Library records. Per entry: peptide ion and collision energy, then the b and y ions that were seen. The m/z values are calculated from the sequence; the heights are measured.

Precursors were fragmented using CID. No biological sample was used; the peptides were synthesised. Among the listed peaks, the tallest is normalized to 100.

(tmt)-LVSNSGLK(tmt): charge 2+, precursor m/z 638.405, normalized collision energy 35
343.254 53 b1
376.276 39 y1
442.323 48 b2
467.282 1 y7^2+
489.360 10 y2
529.355 14 b3
546.381 21 y3
633.413 7 y4
643.398 8 b4
730.430 12 b5
747.456 19 y5
787.451 10 b6
834.488 100 y6
900.535 18 b7
933.557 38 y7

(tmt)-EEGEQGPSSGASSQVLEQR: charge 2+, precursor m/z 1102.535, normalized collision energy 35
359.213 10 b1
432.220 7 y3
488.255 26 b2
545.277 26 b3
644.373 5 y5
673.339 5 y13^2+
674.319 54 b4
701.850 2 y14^2+
772.431 11 y6
802.378 74 b5
859.399 100 b6
923.432 1 y18^2+
946.495 28 y8
956.452 19 b7
1017.532 9 y9
1043.484 14 b8
1074.554 39 y10
1130.516 10 b9
1161.586 30 y11
1187.538 14 b10
1248.618 3 y12
1258.575 22 b11
1345.607 79 b12
1402.692 65 y14
1432.639 6 b13
1530.751 40 y15
1560.698 15 b14
1659.766 30 b15
1716.815 23 y17
1772.850 12 b16
1845.857 23 y18
1901.893 36 b17

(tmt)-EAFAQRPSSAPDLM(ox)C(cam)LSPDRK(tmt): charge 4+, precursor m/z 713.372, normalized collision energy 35
266.692 67 y2^2+
466.761 67 b6^2+
682.865 67 y9^2+
686.365 33 b11^2+
692.357 33 y16^3+
743.878 100 b12^2+
744.457 67 y4
831.489 33 y5
873.938 33 b14^2+
959.982 67 y15^2+

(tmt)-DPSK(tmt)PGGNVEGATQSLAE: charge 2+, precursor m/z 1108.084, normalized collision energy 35
345.197 35 b1
529.282 6 b3
655.877 5 b9^2+
720.398 22 b10^2+
748.909 7 b11^2+
776.378 3 y8
784.428 28 b12^2+
834.951 7 b13^2+
843.947 9 y15^2+
886.540 59 b4
887.463 21 y16^2+
898.981 46 b14^2+
905.421 5 y9
935.989 12 y17^2+
942.497 76 b15^2+
983.593 2 b5
999.039 68 b16^2+
1004.490 2 y10
1034.557 100 b17^2+
1040.614 2 b6
1211.678 3 b8
1310.747 14 b9
1329.628 30 y14
1439.789 17 b10
1496.811 2 b11
1567.848 11 b12
1668.896 3 b13
1686.886 3 y15
1870.971 33 y17

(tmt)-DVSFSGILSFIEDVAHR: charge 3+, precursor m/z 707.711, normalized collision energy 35
312.178 16 y2
345.197 4 b1
363.680 2 y6^2+
383.215 23 y3
420.222 13 y7^2+
444.266 10 b2
482.283 42 y4
493.756 18 y8^2+
531.298 9 b3
537.272 24 y9^2+
593.814 27 y10^2+
597.310 48 y5
650.356 6 y11^2+
678.366 22 b4
722.383 2 y13^2+
726.353 98 y6
765.398 13 b5
822.419 100 b6
839.437 93 y7
888.968 4 y16^2+
935.504 98 b7
974.007 41 b16^2+
986.505 47 y8
1048.588 36 b8
1073.537 70 y9
1135.620 18 b9
1186.621 18 y10
1282.688 7 b10
1395.772 2 b11
1639.842 3 b13
1809.947 2 b15

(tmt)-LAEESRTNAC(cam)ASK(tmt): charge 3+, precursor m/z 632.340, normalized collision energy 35
232.158 1 y2^2+
343.254 7 b1
376.276 5 y1
414.291 5 b2
458.258 6 b6^2+
463.308 12 y2
490.755 1 y7^2+
508.782 2 b7^2+
534.345 14 y3
543.334 15 b3
565.804 6 b8^2+
568.806 9 y8^2+
601.322 12 b9^2+
612.322 100 y9^2+
672.377 37 b4
676.843 21 y10^2+
681.338 5 b10^2+
694.376 10 y4
716.856 3 b11^2+
741.364 9 y11^2+
759.409 5 b5
760.372 5 b12^2+
765.413 6 y5
776.883 25 y12^2+
879.456 3 y6
980.503 4 y7

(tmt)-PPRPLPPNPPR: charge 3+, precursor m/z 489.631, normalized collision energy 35
175.119 18 y1
185.116 2 y3^2+
242.137 1 y4^2+
272.172 4 y2
290.664 58 y5^2+
327.223 6 b1
339.190 44 y6^2+
369.224 15 y3
395.732 33 y7^2+
424.276 6 b2
444.259 33 y8^2+
483.267 68 y4
492.813 5 b7^2+
522.309 4 y9^2+
549.835 100 b8^2+
570.835 28 y10^2+
580.320 37 y5
598.361 14 b9^2+
646.887 35 b10^2+
677.373 45 y6
790.457 4 y7
887.510 26 y8
1098.662 2 b8

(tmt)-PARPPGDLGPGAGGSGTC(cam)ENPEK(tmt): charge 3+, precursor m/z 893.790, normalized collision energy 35
301.689 3 y3^2+
374.737 2 b5^2+
376.276 27 y1
398.260 5 b2
423.232 1 y5^2+
460.761 97 b7^2+
505.318 4 y2
517.303 7 b8^2+
545.814 12 b9^2+
553.771 1 y7^2+
554.361 19 b3
582.282 1 y8^2+
594.340 4 b10^2+
602.371 72 y3
622.851 18 b11^2+
625.798 4 y9^2+
651.414 1 b4
654.309 2 y10^2+
658.370 27 b12^2+
682.819 4 y11^2+
686.880 18 b13^2+
715.391 22 b14^2+
716.414 28 y4
746.849 5 y13^2+
748.467 2 b5
758.907 24 b15^2+
787.418 21 b16^2+
795.375 29 y14^2+
805.488 8 b6
823.886 21 y15^2+
837.942 17 b17^2+
845.457 27 y5
917.957 4 b18^2+
920.515 28 b7
937.941 3 y17^2+
966.452 2 y18^2+
982.478 34 b19^2+
1005.487 13 y6
1014.978 3 y19^2+
1033.599 4 b8
1039.500 100 b20^2+
1063.505 36 y20^2+
1088.026 4 b21^2+
1090.621 12 b9
1106.535 5 y7
1141.555 3 y21^2+
1152.547 31 b22^2+
1163.556 12 y8
1177.074 2 y22^2+
1187.673 4 b10
1244.695 8 b11
1250.588 8 y9
1307.610 7 y10
1315.732 6 b12
1364.631 16 y11
1372.753 6 b13
1429.775 4 b14
1435.668 2 y12
1492.690 4 y13
1573.828 2 b16
1589.743 4 y14
1646.764 4 y15
1674.876 1 b17
1759.848 47 y16
1963.949 1 b19

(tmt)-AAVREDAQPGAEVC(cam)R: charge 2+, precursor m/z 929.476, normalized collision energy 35
301.207 2 b1
372.244 3 b2
434.218 12 y3
471.313 5 b3
471.764 1 b7^2+
535.793 1 b8^2+
563.261 1 y4
584.320 2 b9^2+
612.830 2 b10^2+
627.414 7 b4
634.298 3 y5
648.349 2 b11^2+
691.319 2 y6
694.323 5 y12^2+
712.870 10 b12^2+
743.857 2 y13^2+
756.457 6 b5
762.404 6 b13^2+
779.376 2 y14^2+
788.372 22 y7
842.420 11 b14^2+
871.484 100 b6
916.431 2 y8
942.521 4 b7
987.468 97 y9
1070.579 21 b8
1102.495 9 y10
1224.653 2 b10
1231.537 5 y11
1295.691 2 b11
1424.733 12 b12
1523.802 2 b13
1683.832 4 b14

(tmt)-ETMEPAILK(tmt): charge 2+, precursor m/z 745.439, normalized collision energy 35
359.213 20 b1
376.276 61 y1
385.771 1 y5^2+
460.260 11 b2
489.360 28 y2
591.301 23 b3
602.444 11 y3
673.481 27 y4
720.344 87 b4
770.534 100 y5
817.396 24 b5
888.433 7 b6
899.576 16 y6
1001.518 21 b7
1030.617 13 y7
1114.602 34 b8
1131.665 30 y8

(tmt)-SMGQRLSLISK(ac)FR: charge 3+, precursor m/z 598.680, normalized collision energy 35
175.119 5 y1
290.166 3 y4^2+
317.202 12 b1
322.187 9 y2
346.708 2 y5^2+
395.216 47 b5^2+
403.250 4 y6^2+
446.766 7 y7^2+
448.243 22 b2
451.758 8 b6^2+
492.293 15 y3
495.274 20 b7^2+
503.308 5 y8^2+
505.264 26 b3
551.816 16 b8^2+
579.325 100 y4
581.359 33 y9^2+
608.358 26 b9^2+
633.323 20 b4
645.388 8 y10^2+
651.874 56 b10^2+
673.899 23 y11^2+
692.409 55 y5
736.926 83 b11^2+
739.419 14 y12^2+
789.424 9 b5
805.493 31 y6
810.461 65 b12^2+
892.525 41 y7
902.508 3 b6
989.540 2 b7
1005.609 30 y8
1102.624 2 b8
1215.708 1 b9
1302.740 3 b10

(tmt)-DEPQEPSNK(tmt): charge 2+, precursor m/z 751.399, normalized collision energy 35
345.197 34 b1
376.276 9 y1
474.240 58 b2
490.319 6 y2
514.782 2 y7^2+
571.292 2 b3
577.351 3 y3
674.403 100 y4
699.351 17 b4
803.446 11 y5
828.394 63 b5
925.446 1 b6
931.505 3 y6
1012.478 3 b7
1028.557 78 y7
1126.521 6 b8
1157.600 12 y8